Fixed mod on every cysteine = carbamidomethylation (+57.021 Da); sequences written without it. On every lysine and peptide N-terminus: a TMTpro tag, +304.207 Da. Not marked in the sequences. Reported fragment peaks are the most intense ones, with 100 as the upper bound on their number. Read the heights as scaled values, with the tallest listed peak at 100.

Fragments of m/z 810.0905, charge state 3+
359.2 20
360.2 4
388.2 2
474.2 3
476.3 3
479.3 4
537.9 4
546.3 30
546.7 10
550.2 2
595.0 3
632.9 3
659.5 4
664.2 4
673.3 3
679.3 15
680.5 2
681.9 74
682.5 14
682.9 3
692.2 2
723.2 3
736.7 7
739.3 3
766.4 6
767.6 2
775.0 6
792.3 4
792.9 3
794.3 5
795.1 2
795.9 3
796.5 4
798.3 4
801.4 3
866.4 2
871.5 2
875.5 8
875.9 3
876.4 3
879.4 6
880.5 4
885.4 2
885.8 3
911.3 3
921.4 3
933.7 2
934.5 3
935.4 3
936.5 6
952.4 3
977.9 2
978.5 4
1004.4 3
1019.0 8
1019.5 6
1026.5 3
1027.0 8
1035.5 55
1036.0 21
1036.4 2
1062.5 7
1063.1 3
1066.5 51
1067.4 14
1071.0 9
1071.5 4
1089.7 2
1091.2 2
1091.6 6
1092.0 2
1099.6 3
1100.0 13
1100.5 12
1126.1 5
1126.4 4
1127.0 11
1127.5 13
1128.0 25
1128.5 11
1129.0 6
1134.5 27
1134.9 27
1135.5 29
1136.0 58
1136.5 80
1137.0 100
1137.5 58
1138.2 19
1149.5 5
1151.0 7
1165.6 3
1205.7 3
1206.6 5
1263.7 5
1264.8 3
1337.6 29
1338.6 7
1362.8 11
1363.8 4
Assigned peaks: 681.9 is y10^2, 1035.5 is b15^2, 1066.5 is b8, 546.3 is y7^2, 1337.6 is b11, 1128.0 is b17^2, 359.2 is y3, 679.3 is b4, 1067.4 is b8 M+1, 1362.8 is y10, 1071.0 is b16^2, 1019.0 is y17^2, 875.5 is y14^2, 1338.6 is b11 M+1, 1091.6 is y7, 766.4 is b5, 775.0 is y12^2, 1206.6 is y8, 1263.7 is y9, 1363.8 is y10 M+1, 360.2 is y3 M+1, 479.3 is b2, 1165.6 is b9, 474.2 is y4, 1264.8 is y9 M+1, 739.3 is y11^2, 680.5 is b4 M+1, 550.2 is b3
Sequence: SSAESNADVGDKANDAIR
Assignment confidence: 99%
Modified residues: only the fixed ones
Elemental formula: C87[13C]14H168N26[15N]4O38
Calculated monoisotopic mass: 2427.2487 Da
Precursor mass error: +0.4 ppm
Precursor neutral mass: 2427.250 Da
Residues whose order the peaks leave open: K12-N14

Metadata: The sample was prepared from Streptomyces formicae. Experimental condition: material: whole-cell biomass; medium: SFM agar; time: 5 days growth. The proteins had been digested by trypsin. The instrument in this experiment was Orbitrap Eclipse; ions were fragmented by CID. Expect fragment mass errors of up to 0.5 m/z.